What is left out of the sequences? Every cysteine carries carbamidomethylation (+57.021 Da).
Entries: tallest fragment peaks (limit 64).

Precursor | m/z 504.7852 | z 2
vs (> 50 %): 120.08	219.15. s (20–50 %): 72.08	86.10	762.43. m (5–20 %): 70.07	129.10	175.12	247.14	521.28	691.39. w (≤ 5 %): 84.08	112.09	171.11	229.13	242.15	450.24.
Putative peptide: FVAGLAGFAR, confident, 99%
Molecular formula: C48H73N13O11; Error: +0.6 ppm; Intensity explained: 93%; Bonds covered: 5 of 9; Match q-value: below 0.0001; Precursor neutral mass: 1007.556 Da; Residues the ladder does not order: F1-V2, G4-L5, G7-A9
Assignments: y1+ (175.12); y4+ (450.24); y5+ (521.28); y7+ (691.39); y8+ (762.43); b2+ (247.14); b2-H2O+ (229.13); a2+ (219.15); internal VA (171.11); internal AGL (242.15); V immonium (72.08); L/I immonium (86.10); R-NH3 immonium (112.09); F immonium (120.08)

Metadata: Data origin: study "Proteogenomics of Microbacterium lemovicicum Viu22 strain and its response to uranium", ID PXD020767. The analysed material came from Microbacterium sp. LEw-1055. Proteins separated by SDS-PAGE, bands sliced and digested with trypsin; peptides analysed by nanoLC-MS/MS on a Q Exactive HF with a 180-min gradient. Experimental condition: strain: Viu22. Cleavage enzyme: trypsin. MS instrument: Q Exactive HF.